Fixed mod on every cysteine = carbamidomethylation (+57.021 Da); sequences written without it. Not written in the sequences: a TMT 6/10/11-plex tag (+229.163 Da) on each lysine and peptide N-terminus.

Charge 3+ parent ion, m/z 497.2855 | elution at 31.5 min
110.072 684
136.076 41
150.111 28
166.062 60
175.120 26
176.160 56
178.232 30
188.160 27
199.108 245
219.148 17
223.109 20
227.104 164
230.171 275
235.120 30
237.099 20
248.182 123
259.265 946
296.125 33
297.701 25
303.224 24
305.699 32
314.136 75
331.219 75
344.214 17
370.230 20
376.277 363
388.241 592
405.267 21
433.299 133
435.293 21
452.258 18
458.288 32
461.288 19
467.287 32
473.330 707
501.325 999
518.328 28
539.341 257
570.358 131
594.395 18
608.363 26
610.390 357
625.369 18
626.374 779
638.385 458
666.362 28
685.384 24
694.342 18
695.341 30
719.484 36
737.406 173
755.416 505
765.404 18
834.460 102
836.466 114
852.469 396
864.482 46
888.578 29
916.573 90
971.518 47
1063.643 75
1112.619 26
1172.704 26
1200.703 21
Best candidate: TGIHPESYK
Estimated probability: 0.99
Next best: n/a
Modifications: only the fixed ones | Formula: C62[13C]8H110N14[15N]2O19 | Precursor error: +0.3 ppm | Cleavages seen: 8 of 8 | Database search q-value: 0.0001 | Protein match: Uncharacterized protein YdcI (ydcI, O31489) | Organism: Bacillus subtilis | Precursor neutral mass: 1488.835 Da
Ion assignments:
ion	m/z
b3	501.325
y3	626.374
a3	473.330
H immonium	110.072
b2	388.241
y4	755.416
b4	638.385
y5	852.469
y1	376.277
a4	610.390
intact tag	230.171
y2	539.341
PE-CO internal	199.108
y4-H2O	737.406
PE internal	227.104
y5-H2O	834.460
b1	331.219
PES internal	314.136
y6-H2O	971.518
b6	864.482
Y immonium	136.076
PES-H2O internal	296.125
HP internal	235.120
y3-H2O	608.363
a1	303.224
b2-H2O	370.230

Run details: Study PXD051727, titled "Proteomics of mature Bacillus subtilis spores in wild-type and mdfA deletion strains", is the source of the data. The sample was taken from Bacillus subtilis PY79. Conditions of this sample: strain: PY79; material: mature spores; extract: high pH reversed-phase peptide fraction; fraction: 4. Digestion: trypsin. Instrument | Orbitrap Fusion.